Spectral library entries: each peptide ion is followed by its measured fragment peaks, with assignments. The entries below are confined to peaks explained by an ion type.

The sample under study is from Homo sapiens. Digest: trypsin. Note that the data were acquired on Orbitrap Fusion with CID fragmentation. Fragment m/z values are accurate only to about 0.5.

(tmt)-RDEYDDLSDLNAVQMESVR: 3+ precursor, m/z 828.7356
454.91; 259 = b5(2+) / 490.38; 83 = y4 / 512.43; 570 = b6(2+) / 568.96; 88 = b7(2+) / 621.22; 156 = y5 / 660.91; 130 = b9-H2O(2+) / 669.98; 999 = b9(2+) / 726.38; 231 = b10(2+) / 749.30; 319 = y6 / 750.36; 74 = y6 isotope
765.19; 80 = a4 / 776.18; 54 = b4-NH3 / 783.56; 526 = b11(2+) / 789.26; 93 = y14(2+) / 793.37; 108 = b4 / 818.63; 106 = b12(2+) / 848.63; 334 = y7 / 868.39; 180 = b13(2+) / 919.27; 223 = y8 / 932.45; 182 = b14(2+)
997.93; 75 = b15(2+) / 1023.27; 67 = b6 / 1033.23; 256 = y9 / 1034.37; 71 = y9 isotope / 1146.29; 218 = y10 or b18-H2O(2+) / 1461.68; 93 = y13 / 1462.84; 55 = y13 isotope / 1576.75; 54 = y14
ID confidence: 99%

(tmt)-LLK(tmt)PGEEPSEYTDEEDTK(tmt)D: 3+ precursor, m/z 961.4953
407.25; 234 = b3(2+) / 548.98; 383 = b6(2+) / 592.30; 451 = y3 / 613.49; 721 = b7(2+) / 707.31; 202 = y4 / 769.98; 608 = b10(2+) / 813.35; 378 = b3 / 836.26; 200 = y5 / 902.02; 429 = b12(2+) / 917.26; 926 = b18(3+)
939.48; 818 = a5 / 1023.99; 331 = b14(2+) / 1096.63; 999 = b6 / 1145.95; 747 = b16(2+) / 1270.58; 261 = y18(2+) / 1344.52; 170 = y9 / 1657.78; 251 = y12
ID confidence: 99%